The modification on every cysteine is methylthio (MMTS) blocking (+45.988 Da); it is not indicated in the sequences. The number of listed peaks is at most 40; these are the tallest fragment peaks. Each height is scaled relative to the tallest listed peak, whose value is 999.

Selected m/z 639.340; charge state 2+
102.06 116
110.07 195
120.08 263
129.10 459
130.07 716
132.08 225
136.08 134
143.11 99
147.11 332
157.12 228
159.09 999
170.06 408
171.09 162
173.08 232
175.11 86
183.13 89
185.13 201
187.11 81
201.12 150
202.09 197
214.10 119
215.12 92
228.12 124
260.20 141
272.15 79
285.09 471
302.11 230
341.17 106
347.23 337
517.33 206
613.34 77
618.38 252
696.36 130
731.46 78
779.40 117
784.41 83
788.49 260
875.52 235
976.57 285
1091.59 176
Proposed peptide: WDTSGLTGISLK
Estimated confidence: almost certain
Modifications: none
Chemical formula: C57H92N14O19
Theoretical neutral mass: 1276.6663 Da
Matched intensity: 44%
Bond coverage: 10 of 11
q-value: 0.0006
Order not shown by the fragments: G8-I9
Identified fragments: 159.09: imm W, 129.10: y1-H2O, 347.23: y3, 147.11: y1, 976.57: y10, 788.49: y8, 618.38: y6, 875.52: y9, 302.11: b2, 517.33: y5, 1091.59: y11, 260.20: y2, 731.46: y7

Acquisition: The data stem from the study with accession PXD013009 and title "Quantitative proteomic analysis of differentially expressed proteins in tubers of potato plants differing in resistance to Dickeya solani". Sample species: Solanum tuberosum. Sample details: material: tuber tissue. For digestion, trypsin was used. Run on Q Exactive.